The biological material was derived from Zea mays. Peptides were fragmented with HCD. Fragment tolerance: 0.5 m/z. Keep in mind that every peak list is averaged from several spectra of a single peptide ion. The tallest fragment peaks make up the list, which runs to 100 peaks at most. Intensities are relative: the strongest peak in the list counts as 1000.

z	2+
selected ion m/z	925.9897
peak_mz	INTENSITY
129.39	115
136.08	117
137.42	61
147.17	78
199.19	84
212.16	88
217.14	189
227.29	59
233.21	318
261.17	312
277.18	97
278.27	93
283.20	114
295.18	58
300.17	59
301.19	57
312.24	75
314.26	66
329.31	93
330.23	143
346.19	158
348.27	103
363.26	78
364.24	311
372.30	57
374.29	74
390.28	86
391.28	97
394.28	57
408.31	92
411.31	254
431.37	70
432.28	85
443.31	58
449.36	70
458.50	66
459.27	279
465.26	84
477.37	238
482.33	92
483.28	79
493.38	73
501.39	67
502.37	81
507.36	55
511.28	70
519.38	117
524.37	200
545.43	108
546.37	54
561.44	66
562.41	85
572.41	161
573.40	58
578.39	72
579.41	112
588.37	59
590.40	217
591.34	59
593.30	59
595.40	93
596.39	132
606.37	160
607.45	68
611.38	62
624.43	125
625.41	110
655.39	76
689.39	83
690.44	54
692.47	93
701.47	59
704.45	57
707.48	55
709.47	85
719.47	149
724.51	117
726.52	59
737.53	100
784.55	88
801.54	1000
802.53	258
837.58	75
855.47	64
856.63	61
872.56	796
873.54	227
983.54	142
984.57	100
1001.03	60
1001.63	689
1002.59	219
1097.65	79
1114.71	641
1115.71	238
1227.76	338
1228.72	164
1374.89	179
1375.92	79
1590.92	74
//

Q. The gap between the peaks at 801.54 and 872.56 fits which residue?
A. The gap equals 71.02 and corresponds to alanine (A), which has a residue mass of 71.04.

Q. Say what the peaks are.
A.
- 147.17: y1
- 278.27: y2
- 391.28: y3
- 519.38: y4
- 590.40: y5
- 704.45: y6
- 801.54: y7
- 872.56: y8
- 1001.63: y9
- 1114.71: y10
- 1227.76: y11
- 1374.89: y12
- 1590.92: y14
- 261.17: b2
- 348.27: b3
- 477.37: b4
- 624.43: b5
- 737.53: b6
- 374.29: y3-NH3
- 502.37: y4-NH3
- 572.41: y5-H2O
- 784.55: y7-NH3
- 855.47: y8-NH3
- 1097.65: y10-NH3
- 330.23: b3-H2O
- 459.27: b4-H2O
- 606.37: b5-H2O
- 719.47: b6-H2O
- 233.21: a2
- 449.36: a4
- 596.39: a5
- 709.47: a6
- 591.34: y5 isotope
- 607.45: b5-H2O isotope
- 802.53: y7 isotope
- 873.54: y8 isotope
- 1002.59: y9 isotope
- 1115.71: y10 isotope
- 1228.72: y11 isotope
- 1375.92: y12 isotope

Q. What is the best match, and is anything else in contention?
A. FLSEFLLEAPNAQIMK
Certainty: 0.99

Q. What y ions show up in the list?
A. y1, y2, y3, y4, y5, y6, y7, y8, y9, y10, y11, y12 and y14.

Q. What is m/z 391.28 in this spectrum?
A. That peak, m/z 391.28, is y3: the last 3 residues (IMK), charge 1+.

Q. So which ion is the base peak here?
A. The ion y7 accounts for m/z 801.54: the last 7 residues (PNAQIMK), charge 1+.